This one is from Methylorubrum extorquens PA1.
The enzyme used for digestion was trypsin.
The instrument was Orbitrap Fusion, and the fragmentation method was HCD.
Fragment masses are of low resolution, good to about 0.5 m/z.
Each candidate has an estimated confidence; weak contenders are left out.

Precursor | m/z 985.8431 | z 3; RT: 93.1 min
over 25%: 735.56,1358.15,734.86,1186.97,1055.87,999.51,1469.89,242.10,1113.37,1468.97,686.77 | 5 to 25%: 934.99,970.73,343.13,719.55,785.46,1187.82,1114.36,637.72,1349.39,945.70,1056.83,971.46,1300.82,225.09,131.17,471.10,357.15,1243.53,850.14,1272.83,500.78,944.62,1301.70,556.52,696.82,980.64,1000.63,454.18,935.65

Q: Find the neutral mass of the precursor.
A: Result 2954.507 Da; calc: (m/z − 1.00728) × 3.

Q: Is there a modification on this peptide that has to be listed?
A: None.

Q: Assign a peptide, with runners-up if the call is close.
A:
  IQNDLFDLGADLATPPSDKPLGYEPLR - 99%

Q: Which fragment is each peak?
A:
| m/z | ion |
|---|---|
| 242.10 | b2+ |
| 556.52 | a5+ |
| 686.77 | y12++ |
| 734.86 | y13++ or y6+ |
| 785.46 | y14++ |
| 934.99 | y17++ |
| 944.62 | y8+ |
| 970.73 | y18++ |
| 999.51 | y19++ |
| 1055.87 | y20++ |
| 1113.37 | y21++ |
| 1186.97 | y22++ |
| 1243.53 | y23++ |
| 1300.82 | y24++ |
| 1358.15 | y25++ |
| 1468.97 | y13+ |
| 1469.89 | b14-H2O+ |

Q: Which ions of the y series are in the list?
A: y8, y12, y13, y14, y17, y18, y19, y20, y21, y22, y23, y24 and y25.

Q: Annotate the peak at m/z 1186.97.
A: The ion y22++ gives the peak at m/z 1186.97; it corresponds to the last 22 residues (FDLGADLATPPSDKPLGYEPLR), charge 2+.

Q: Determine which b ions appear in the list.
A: b2.

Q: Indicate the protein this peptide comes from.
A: Corrinoid adenosyltransferase (meaD, A0A2N9AUP8), residues 63 to 89.